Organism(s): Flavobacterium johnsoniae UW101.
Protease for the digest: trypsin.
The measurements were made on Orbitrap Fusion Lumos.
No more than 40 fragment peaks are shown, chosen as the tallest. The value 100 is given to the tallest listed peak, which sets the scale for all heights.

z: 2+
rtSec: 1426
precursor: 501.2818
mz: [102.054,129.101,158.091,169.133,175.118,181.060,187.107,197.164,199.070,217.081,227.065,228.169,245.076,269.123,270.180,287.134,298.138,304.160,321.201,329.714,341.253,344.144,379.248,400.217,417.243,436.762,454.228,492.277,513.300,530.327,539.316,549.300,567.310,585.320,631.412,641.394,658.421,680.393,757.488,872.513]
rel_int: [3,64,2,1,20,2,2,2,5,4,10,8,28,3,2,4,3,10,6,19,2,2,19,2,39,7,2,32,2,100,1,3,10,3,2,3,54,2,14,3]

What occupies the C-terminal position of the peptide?
R (arginine).

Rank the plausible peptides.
{"EDVKLIER": 0.99}

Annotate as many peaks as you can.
[(175.118, "y1"), (304.160, "y2"), (417.243, "y3"), (530.327, "y4"), (658.421, "y5"), (329.714, "y5(2+)"), (757.488, "y6"), (379.248, "y6(2+)"), (872.513, "y7"), (436.762, "y7(2+)"), (245.076, "b2"), (344.144, "b3"), (585.320, "b5"), (158.091, "y1-NH3"), (287.134, "y2-NH3"), (400.217, "y3-NH3"), (513.300, "y4-NH3"), (641.394, "y5-NH3"), (321.201, "y5-NH3(2+)"), (227.065, "b2-H2O"), (454.228, "b4-H2O"), (567.310, "b5-H2O"), (680.393, "b6-H2O"), (102.054, "a1"), (217.081, "a2"), (492.277, "prec-H2O(2+)"), (228.169, "internal VK"), (341.253, "internal VKL")]

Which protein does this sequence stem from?
Diaminopimelate epimerase (dapF, A5FP09), residues 28 to 35.